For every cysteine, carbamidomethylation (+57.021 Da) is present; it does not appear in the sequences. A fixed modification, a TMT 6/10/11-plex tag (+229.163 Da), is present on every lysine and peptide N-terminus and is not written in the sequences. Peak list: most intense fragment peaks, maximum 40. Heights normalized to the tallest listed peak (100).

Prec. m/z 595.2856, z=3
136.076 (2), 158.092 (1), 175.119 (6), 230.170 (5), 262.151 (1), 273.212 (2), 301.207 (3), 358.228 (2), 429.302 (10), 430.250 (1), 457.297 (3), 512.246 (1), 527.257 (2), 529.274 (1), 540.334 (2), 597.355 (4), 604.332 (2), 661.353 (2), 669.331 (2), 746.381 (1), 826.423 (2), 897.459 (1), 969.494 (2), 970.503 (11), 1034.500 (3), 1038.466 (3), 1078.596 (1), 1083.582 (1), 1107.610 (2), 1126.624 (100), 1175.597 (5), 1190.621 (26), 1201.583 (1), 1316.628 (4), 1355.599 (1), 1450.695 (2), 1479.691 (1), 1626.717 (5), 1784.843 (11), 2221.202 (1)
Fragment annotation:
mz,ion
175.119,y1
230.170,intact tag
301.207,b1
1038.466,y9
273.212,a1
136.076,immonium Y
430.250,b2
746.381,b4
1201.583,b9
158.092,y1-NH3
Candidate: AECRPAASENYMR
Probability correct: 0.90
PTMs: only the fixed ones; Chemical formula: C70[13C]4H119N22[15N]O24S2; Monoisotopic mass: 1782.8344 Da; Error: +0.3 ppm; Cleavages seen: 5 of 12; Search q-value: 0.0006; Order not shown by the fragments: C3-R4, P5-E9, N10-M12

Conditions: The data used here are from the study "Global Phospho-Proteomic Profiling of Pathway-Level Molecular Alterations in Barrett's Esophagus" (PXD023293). Sample origin: Homo sapiens. Sample conditions: material: esophageal biopsy; multiplexed: Barrett's esophagus, paired adjacent normal and non-Barrett's control biopsies. The proteins underwent trypsin digestion. Mass spectrometer used: Q Exactive HF-X. The peak lists were processed by MaxQuant, which moves fragments of known charge to their 1+ m/z.